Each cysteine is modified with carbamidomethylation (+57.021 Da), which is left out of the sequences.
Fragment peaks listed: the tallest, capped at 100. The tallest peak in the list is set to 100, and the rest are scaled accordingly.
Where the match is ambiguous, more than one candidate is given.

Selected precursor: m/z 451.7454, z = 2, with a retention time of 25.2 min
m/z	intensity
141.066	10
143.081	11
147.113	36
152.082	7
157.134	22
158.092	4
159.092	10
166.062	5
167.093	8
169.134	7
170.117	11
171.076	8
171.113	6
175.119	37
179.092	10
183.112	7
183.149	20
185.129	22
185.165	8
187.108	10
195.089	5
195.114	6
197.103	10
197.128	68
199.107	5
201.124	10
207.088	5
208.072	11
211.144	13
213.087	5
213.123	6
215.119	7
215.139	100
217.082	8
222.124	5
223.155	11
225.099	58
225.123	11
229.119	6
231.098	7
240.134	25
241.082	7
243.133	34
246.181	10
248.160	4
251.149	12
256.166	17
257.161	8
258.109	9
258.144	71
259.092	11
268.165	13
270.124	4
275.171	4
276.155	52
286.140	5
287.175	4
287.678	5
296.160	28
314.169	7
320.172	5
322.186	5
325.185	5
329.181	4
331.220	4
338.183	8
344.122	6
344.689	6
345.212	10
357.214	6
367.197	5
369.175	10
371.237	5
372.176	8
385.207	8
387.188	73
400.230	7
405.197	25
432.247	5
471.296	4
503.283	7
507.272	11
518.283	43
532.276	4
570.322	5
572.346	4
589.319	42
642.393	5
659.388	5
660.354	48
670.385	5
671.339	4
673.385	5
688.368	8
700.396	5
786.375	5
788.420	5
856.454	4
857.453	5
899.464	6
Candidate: ELAALEEK
How sure: fair
Competing matches: EIAALEEK, speculative
Ion assignments, assuming the first: internal-AA 143.081 | y1 147.113 | internal-LA-CO 157.134 | internal-LA 185.129 | a2 215.139 | b2-H2O 225.123 | internal-EE-CO 231.098 | internal-EE-H2O 241.082 | b2 243.133 | internal-LAA 256.166 | y2-H2O 258.144 | internal-EE 259.092 | y2 276.155 | b3-H2O 296.160 | b3 314.169 | a4 357.214 | b4-H2O 367.197 | internal-LEE 372.176 | b4 385.207 | y3-H2O 387.188 | y3 405.197 | y4 518.283 | y5 589.319 | y6 660.354

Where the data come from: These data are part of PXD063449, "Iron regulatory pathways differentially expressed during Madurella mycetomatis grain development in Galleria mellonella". Sampled organism(s): Madurella mycetomatis. Enzymatic digestion was performed using trypsin. Spectra from Q Exactive, fragmentation method HCD.